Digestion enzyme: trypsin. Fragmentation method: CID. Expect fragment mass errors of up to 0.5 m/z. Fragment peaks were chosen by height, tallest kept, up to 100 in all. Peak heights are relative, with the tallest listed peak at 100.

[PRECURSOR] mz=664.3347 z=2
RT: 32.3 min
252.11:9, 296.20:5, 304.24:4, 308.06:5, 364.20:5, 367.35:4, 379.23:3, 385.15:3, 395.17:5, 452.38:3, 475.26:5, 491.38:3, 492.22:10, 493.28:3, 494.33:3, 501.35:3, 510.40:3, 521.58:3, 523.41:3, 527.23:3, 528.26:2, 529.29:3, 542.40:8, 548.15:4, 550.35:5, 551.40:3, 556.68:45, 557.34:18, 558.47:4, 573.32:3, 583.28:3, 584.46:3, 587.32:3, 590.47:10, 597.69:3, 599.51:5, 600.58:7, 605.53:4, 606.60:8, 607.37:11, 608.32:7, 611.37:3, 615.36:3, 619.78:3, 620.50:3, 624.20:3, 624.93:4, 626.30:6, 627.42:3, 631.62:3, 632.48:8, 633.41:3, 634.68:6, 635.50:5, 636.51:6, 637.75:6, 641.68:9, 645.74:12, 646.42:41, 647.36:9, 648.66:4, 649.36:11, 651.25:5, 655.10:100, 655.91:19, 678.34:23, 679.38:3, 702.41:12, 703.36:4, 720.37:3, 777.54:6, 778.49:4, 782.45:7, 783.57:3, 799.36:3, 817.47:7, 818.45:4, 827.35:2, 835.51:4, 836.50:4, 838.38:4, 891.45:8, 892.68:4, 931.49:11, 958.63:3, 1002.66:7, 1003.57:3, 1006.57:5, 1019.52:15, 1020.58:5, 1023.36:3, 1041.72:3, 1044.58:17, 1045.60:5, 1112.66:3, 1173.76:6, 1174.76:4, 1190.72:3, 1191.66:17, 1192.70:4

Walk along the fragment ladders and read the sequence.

In neutral form, the 2+ precursor at m/z 664.3347 has a mass of 1326.655 Da.

The y ions, taken from the C-terminus, build up from water plus a proton (19.018):
y 501.35: +482.33 = residues not identified by this step
y 615.36: +114.01 = N
y 702.41: +87.05 = S
y 817.47: +115.06 = D
y 931.49: +114.02 = N
y 1044.58: +113.09 = L/I
y 1191.66: +147.08 = F
Last y ion to whole peptide (MH+): 136.00 = residues not identified by this step

b ladder as read from the N-terminus, with a proton (1.007) as the base:
b 626.30: +625.29 = residues not identified by this step
b 827.35: +201.05 = a gap (could be N + S, in either order)
b 958.63: +131.28 = M
Last b ion to whole peptide (MH+, less water): 351.02 = residues not identified by this step

So far the sequence reads {136.00}FLNDSNM{351.02}, with masses in place of the unread parts. Mass does not tell L from I, so L stands for either.

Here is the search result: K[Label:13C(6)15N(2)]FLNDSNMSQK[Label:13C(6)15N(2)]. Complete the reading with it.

Gap 136.00 -> K[Label:13C(6)15N(2)] (136.109)
Gap 351.02 -> SQK[Label:13C(6)15N(2)] (351.200)
Whole peptide: calculated 1326.657 Da, measured 1326.655.

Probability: 0.99
Peak annotations: b4-NH3 at 494.33; y4 at 501.35; y5 at 615.36; b5 at 626.30; b5 isotope at 627.42; precursor-H2O++ at 655.10; y6 at 702.41; y6 isotope at 703.36; y7 at 817.47; y7 isotope at 818.45; b7 at 827.35; y8 at 931.49; b8 at 958.63; y9 at 1044.58; y10 at 1191.66; y10 isotope at 1192.70